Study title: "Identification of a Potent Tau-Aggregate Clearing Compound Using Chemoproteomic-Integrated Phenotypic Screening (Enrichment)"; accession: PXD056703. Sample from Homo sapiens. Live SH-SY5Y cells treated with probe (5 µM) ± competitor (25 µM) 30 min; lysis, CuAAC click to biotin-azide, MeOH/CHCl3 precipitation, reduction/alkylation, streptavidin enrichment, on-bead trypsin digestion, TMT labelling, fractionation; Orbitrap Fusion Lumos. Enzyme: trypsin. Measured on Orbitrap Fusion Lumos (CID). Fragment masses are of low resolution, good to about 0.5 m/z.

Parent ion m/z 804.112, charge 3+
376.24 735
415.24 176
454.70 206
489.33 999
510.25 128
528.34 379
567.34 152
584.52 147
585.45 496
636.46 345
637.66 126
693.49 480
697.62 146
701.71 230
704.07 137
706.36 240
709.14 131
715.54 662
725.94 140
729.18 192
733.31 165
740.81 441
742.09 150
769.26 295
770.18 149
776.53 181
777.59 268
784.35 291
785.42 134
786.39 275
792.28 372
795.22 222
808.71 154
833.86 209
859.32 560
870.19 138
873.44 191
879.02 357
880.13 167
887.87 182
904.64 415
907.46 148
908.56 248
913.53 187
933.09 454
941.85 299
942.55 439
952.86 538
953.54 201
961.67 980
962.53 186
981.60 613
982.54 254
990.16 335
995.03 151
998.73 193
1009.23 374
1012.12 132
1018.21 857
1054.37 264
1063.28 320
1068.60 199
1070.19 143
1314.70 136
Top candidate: TAIELGPLWSSSLFNTGFLK(+229.16)
Assignment confidence: 99%
Modified residues: a TMT 6/10/11-plex tag on K20
Intensity explained: 55%
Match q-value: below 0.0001
Taxon: Homo sapiens
Observed mass: 2409.314 Da
Matched peaks:
376.24 y1
489.33 y2
636.46 y3
693.49 y4
908.56 y6
715.54 y11(2+)
808.71 y12(2+)
913.53 y14(2+)
998.73 y16(2+)
1063.28 y17(2+)
415.24 b4
528.34 b5
585.45 b6
981.60 b9
1068.60 b10
859.32 b16(2+)
887.87 b17(2+)
961.67 b18(2+)
1018.21 b19(2+)
776.53 y5-H2O
510.25 b5-H2O
567.34 b6-H2O
879.02 b17-H2O(2+)
1009.23 b19-H2O(2+)
953.54 a9
637.66 y3 M+1
982.54 b9 M+1